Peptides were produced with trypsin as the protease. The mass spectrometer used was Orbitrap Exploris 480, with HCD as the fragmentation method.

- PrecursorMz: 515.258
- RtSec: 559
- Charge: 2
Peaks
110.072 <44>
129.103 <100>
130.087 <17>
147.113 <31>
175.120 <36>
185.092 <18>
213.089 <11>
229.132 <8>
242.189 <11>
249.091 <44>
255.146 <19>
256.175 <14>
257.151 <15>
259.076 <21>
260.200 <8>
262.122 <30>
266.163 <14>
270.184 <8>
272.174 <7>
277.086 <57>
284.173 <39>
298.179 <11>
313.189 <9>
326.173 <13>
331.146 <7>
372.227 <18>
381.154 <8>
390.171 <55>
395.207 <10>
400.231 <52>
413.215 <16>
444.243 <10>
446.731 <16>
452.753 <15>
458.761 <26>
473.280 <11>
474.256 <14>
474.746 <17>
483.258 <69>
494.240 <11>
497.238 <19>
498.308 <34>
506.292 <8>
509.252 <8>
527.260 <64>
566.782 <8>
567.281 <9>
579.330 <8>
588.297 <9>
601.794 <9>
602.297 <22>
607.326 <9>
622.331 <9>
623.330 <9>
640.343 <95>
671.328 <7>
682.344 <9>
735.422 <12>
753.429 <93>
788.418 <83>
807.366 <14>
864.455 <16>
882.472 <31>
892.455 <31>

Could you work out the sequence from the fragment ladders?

A precursor at m/z 515.258 with charge 2+ means a neutral mass of 1028.501 Da.

In the y series, reading runs from the C-terminus and begins at water plus a proton (19.018):
y1 147.113: +128.095 = K
y2 284.173: +137.060 = H
y3 413.215: +129.042 = E
y4 527.260: +114.045 = N
y5 640.343: +113.083 = L/I
y6 753.429: +113.086 = L/I
y7 882.472: +129.043 = E
Step from the final y ion to the whole peptide (MH+): 147.04 = M(+15.99)

b series (read from the N-terminus; start 1.007, a proton):
b2 277.086: +276.079 = a gap, perhaps E + M(+15.99)
b3 390.171: +113.085 = L/I

The peptide matched here is M[+15.9949]ELINEHK; its mass is calculated as 1028.496 Da. The masses do not tell L from I, so that choice is not read from the ladders.

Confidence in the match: near certain, 99%
Fragment ions: 110.072 is H immonium, 129.103 is y1-H2O, 130.087 is y1-NH3, 147.113 is y1, 213.089 is b2-CH4SO, 249.091 is a2, 259.076 is b2-H2O, 266.163 is y2-H2O, 277.086 is b2, 284.173 is y2, 326.173 is b3-CH4SO, 381.154 is int. NEH, 390.171 is b3, 395.207 is y3-H2O, 413.215 is y3, 483.258 is parent-CH4SO++, 494.240 is int. INEH, 509.252 is y4-H2O, 527.260 is y4, 622.331 is y5-H2O, 640.343 is y5, 682.344 is b6-CH4SO, 735.422 is y6-H2O, 753.429 is y6, 864.455 is y7-H2O, 882.472 is y7